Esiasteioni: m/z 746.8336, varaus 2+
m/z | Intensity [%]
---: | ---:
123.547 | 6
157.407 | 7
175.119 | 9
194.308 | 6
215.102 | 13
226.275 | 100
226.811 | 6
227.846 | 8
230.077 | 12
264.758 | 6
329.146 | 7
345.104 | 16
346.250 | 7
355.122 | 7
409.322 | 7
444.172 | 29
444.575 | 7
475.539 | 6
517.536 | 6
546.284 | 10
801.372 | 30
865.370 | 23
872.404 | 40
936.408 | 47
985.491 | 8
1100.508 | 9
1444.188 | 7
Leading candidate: VDNDIAGM[Oxidation]DLEER
Confidence: 99%
Molecular formula: C59H97N17O26S; Precursor error: +1.0 ppm; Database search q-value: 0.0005; Taxon: Chlamydomonas reinhardtii; Neutral mass: 1491.653 Da
Ion assignments:
m/z 175.119: y1
m/z 215.102: b2
m/z 329.146: b3
m/z 345.104: int(DND)
m/z 444.172: b4
m/z 546.284: y4
m/z 801.372: y7-CH4SO
m/z 865.370: y7
m/z 872.404: y8-CH4SO
m/z 936.408: y8
m/z 985.491: y9-CH4SO

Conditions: Species in the dataset: Synechocystis sp. PCC 6803 and Chlamydomonas reinhardtii. Experimental condition: extract: co-immunoprecipitation eluate, in-gel trypsin digest. Enzyme used for proteolysis: trypsin. The fragmentation method was HCD.